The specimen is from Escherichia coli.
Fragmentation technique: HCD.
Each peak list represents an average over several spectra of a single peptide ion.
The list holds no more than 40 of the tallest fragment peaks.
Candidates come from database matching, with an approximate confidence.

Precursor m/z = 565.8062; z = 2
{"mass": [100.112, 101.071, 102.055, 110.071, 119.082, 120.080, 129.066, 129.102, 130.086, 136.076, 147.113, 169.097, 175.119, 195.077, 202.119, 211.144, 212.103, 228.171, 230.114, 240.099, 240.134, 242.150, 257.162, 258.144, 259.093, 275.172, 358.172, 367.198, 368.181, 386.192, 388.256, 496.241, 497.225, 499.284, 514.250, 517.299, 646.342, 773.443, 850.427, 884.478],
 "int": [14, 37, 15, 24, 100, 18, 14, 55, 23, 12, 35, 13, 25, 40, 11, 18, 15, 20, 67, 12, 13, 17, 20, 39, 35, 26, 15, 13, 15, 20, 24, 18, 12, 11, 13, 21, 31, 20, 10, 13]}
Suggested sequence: TQQI(me)EELQK, probability 99%
Elemental formula: C48H83N13O18; Backbone bonds with an ion: 7 of 8; Source protein: Isocitrate lyase (aceA, P0A9G6); Species: Escherichia coli
Peak identities:
- y1+, 147.11
- y2+, 275.17
- y3+, 388.26
- y4+, 517.30
- y5+, 646.34
- y6+, 773.44
- b2+, 230.11
- b3+, 358.17
- y1-H2O+, 129.10
- y1-NH3+, 130.09
- y2-H2O+, 257.16
- y2-NH3+, 258.14
- y4-H2O+, 499.28
- y7-NH3+, 884.48
- b2-H2O+, 212.10
- a2+, 202.12
- int I(me)EE-H2O, 368.18
- int I(me)EE, 386.19
- int QI(me)EE, 514.25
- immonium Q, 101.07
- immonium E, 102.06